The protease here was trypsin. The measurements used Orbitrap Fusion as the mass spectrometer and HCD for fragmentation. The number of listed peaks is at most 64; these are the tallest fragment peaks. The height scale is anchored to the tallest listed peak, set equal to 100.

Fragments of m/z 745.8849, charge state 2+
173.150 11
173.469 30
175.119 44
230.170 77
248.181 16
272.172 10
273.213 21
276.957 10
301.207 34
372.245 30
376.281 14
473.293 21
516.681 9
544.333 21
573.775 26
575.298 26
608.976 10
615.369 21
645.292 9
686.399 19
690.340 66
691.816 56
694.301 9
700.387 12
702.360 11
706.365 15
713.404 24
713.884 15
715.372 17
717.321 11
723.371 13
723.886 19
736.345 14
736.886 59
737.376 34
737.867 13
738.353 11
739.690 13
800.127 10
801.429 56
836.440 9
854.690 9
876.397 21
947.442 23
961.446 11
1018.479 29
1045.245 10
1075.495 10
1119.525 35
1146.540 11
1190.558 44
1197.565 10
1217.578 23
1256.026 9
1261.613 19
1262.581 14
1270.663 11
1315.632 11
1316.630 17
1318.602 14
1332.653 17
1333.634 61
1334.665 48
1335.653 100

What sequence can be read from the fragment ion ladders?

Precursor m/z 745.8849, charge 2+, neutral mass 1489.755 Da.

From the C-terminus, the y series, with water plus one proton (19.018) as its origin:
y1 175.119: +156.101 = R
y? 690.340: +515.221 = an unread stretch
y? 876.397: +186.057 = perhaps A + D, or E + G (order unknown)
y? 947.442: +71.045 = A
y? 1018.479: +71.037 = A
y? 1119.525: +101.046 = T
y? 1190.558: +71.033 = A
Whole peptide (MH+) minus the last y ion: 300.20 = A with the terminal +229.16

Stepping through the b ions from the N-terminus, beginning from a proton (1.007):
b1 301.207: +300.200 = A with the terminal +229.16
b2 372.245: +71.038 = A
b3 473.293: +101.048 = T
b4 544.333: +71.040 = A
b5 615.369: +71.036 = A
b6 686.399: +71.030 = A
b7 801.429: +115.030 = D
b8 961.446: +160.017 = C(+57.02)
b9 1075.495: +114.049 = N
b10 1146.540: +71.045 = A
b11 1217.578: +71.038 = A
b12 1316.630: +99.052 = V
From the last b ion to the whole peptide (MH+ - H2O): 156.12 = R

The peptide matched here is (tmt)-AATAAADC(cam)NAAVR; its mass is calculated as 1489.751 Da.

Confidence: almost certain
Interpreted peaks: 175.119 (y1); 230.170 (tag ion); 273.213 (a1); 301.207 (b1); 372.245 (b2); 473.293 (b3); 544.333 (b4); 615.369 (b5); 686.399 (b6); 690.340 (y6); 736.886 (precursor-H2O²⁺); 737.376 (precursor-NH3²⁺); 801.429 (b7); 876.397 (y8); 947.442 (y9); 961.446 (b8); 1018.479 (y10); 1075.495 (b9); 1119.525 (y11); 1146.540 (b10); 1190.558 (y12); 1217.578 (b11); 1316.630 (b12)